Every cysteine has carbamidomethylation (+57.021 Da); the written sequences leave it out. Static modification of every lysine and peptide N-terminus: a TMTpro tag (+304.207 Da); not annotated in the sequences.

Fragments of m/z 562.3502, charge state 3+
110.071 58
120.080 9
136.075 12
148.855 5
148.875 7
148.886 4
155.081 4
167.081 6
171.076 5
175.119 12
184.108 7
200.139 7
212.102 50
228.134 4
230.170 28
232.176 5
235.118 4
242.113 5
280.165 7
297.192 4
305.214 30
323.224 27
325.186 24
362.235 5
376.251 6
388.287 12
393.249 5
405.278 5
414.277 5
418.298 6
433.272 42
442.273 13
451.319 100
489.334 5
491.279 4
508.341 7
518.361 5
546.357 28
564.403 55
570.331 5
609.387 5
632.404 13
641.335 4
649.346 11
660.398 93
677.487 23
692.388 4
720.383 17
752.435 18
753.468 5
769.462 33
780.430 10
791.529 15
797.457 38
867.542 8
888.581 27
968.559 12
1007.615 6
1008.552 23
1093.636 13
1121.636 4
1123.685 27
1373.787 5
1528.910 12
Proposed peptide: QLNHPNIIK
Confidence: near certain
Molecular formula: C64[13C]14H131N17[15N]4O19; Theoretical neutral mass: 1684.0281 Da; Precursor mass error: +0.4 ppm; Intensity explained: 67%; Bonds covered: 8 of 8; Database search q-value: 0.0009; Protein: Serine/threonine-protein kinase Nek6 (Nek6, Q9ES70); Protein positions: 99-107
Labelled peaks: immonium H at 110.071, int(PN-CO) at 184.108, int(LN-CO) at 200.139, int(PN) at 212.102, int(LN) at 228.134, int(HP) at 235.118, intact tag at 305.214, int(PNI) at 325.186, a1 at 405.278, b1 at 433.272, y1 at 451.319, a2 at 518.361, b2 at 546.357, y2 at 564.403, a3 at 632.404, b3 at 660.398, y3 at 677.487, a4 at 769.462, b4-NH3 at 780.430, y4 at 791.529, b4 at 797.457, y5 at 888.581, b6 at 1008.552, a7 at 1093.636, b7 at 1121.636

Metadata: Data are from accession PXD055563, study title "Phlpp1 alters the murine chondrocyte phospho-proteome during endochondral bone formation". Sample source (organism): Mus musculus. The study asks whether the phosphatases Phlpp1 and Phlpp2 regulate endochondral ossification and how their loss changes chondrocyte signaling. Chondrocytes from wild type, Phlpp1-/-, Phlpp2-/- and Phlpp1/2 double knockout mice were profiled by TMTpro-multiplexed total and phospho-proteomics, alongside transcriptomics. Conditions of this sample: material: chondrocytes; extract: total protein (unenriched); fraction: 12. The protease used was trypsin. The mass spectrometer used for acquisition was Orbitrap Fusion Lumos.